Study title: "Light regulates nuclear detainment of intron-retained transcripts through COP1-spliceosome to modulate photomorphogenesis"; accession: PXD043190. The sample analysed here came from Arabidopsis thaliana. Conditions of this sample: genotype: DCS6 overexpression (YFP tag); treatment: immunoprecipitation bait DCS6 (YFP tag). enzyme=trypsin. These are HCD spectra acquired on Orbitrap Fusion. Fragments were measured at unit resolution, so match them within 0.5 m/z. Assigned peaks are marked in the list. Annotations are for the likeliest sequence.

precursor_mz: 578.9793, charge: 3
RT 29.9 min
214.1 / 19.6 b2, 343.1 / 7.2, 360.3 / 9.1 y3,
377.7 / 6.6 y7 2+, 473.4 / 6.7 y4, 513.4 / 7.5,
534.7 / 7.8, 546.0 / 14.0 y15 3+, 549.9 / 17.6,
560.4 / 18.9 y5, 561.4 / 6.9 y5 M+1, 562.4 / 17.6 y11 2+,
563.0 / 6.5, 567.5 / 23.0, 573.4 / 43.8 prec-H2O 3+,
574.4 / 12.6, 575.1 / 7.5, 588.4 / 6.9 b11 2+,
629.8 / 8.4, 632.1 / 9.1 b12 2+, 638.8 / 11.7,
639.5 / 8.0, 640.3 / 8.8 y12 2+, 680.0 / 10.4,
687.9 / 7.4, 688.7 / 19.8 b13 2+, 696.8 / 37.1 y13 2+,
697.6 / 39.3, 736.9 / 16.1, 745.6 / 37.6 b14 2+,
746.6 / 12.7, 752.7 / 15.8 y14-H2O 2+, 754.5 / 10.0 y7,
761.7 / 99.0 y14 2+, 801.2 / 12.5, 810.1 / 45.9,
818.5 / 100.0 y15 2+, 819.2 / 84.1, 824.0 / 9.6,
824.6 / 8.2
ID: VNELRPGTNGHSLNVK, 0.99
Modifications: none
Molecular formula: C73H123N25O24
Calculated mass: 1733.9173 Da
Mass error: -0.7 ppm
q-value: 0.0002
Measured neutral mass: 1733.916 Da
Residues the ladder does not order: P6-N9, G10-H11, V15-K16